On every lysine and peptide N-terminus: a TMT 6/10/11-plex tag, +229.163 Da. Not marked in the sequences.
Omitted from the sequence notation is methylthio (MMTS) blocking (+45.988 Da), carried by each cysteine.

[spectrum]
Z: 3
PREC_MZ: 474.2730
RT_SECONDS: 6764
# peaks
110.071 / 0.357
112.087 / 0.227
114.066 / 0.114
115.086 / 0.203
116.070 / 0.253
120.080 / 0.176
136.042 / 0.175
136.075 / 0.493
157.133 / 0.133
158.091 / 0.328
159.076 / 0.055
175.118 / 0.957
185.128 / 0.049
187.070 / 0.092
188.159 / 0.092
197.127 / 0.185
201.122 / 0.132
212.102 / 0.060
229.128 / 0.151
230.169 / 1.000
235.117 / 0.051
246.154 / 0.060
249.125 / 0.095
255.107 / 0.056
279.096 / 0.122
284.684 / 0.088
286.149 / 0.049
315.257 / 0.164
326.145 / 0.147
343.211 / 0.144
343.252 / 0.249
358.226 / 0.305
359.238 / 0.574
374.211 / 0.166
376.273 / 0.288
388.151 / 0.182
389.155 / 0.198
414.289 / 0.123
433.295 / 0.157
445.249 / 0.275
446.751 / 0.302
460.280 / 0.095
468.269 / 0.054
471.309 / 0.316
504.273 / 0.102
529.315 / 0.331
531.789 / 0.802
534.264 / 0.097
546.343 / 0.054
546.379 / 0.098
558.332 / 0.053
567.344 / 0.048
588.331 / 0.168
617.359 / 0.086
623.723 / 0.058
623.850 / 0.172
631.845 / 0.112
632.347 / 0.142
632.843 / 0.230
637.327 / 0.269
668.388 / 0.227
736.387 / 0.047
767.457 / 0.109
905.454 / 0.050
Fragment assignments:
* 175.118 = y1+
* 246.154 = y2+
* 359.238 = y3+
* 637.327 = y5+
* 736.387 = y6+
* 446.751 = y7++
* 343.252 = b1+
* 414.289 = b2+
* 529.315 = b3+
* 343.211 = b4++
* 531.789 = b7++
* 588.331 = b8++
* 623.850 = b9++
* 158.091 = y1-NH3+
* 229.128 = y2-NH3+
* 668.388 = b4-NH3+
* 767.457 = b5-NH3+
* 315.257 = a1+
* 468.269 = precursor-H2O+++
* 157.133 = int. IA-CO
* 159.076 = int. AD-CO
* 185.128 = int. IA
* 187.070 = int. AD
* 279.096 = int. YD
* 534.264 = int. DRVY
* 112.087 = Imm-R-NH3
* 136.075 = Imm-Y
* 230.169 = tag ion
Rank 1: IADRVYDIAR
Match confidence: 99%
Molecular formula: C60[13C]4H106N17[15N]O18 | Calculated mass: 1419.8037 Da | Intensity explained: 59%

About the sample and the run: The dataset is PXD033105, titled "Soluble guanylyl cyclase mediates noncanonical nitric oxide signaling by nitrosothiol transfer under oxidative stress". Species listed for the study: Mus musculus and Rattus norvegicus. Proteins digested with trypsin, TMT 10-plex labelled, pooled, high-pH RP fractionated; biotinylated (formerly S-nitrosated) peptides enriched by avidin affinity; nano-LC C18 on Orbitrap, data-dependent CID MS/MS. The protein sample was treated with trypsin for digestion. The peptides were measured on Q Exactive HF.